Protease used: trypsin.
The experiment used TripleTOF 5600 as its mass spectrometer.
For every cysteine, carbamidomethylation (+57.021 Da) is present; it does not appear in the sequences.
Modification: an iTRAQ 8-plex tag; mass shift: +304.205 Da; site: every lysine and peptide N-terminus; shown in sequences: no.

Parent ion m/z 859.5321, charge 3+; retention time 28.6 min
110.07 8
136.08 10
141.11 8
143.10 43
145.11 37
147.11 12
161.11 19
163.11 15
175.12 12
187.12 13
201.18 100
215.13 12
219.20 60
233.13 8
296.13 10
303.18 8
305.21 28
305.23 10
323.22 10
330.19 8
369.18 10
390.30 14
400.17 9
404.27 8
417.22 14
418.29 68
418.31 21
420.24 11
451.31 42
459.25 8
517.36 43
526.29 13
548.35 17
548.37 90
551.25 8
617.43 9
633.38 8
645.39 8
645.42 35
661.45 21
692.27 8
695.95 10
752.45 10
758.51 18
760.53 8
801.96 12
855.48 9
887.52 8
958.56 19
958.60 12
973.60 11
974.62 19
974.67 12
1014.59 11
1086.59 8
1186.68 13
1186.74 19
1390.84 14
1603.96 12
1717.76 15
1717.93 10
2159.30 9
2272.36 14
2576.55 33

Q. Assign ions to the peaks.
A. 451.31 y1; 548.37 y2; 661.45 y3; 760.53 y4; 974.67 y6; 1186.74 y8; 2159.30 y14; 418.29 b1; 517.36 b2; 645.42 b3; 758.51 b4; 958.60 b6; 695.95 b7++; 390.30 a1; 617.43 a3

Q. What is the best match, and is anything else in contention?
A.
1. IVQIEAKPN(+0.98)TLVLPK (confidence 0.95)

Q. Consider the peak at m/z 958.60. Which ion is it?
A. The ion at m/z 958.60 is b6, corresponding to the first 6 residues (IVQIEA), charge 1+.

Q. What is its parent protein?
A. Allergen Ara h 1, clone P41B (P43238), residues 214 to 228; the same sequence is also encoded elsewhere (other genes: 3).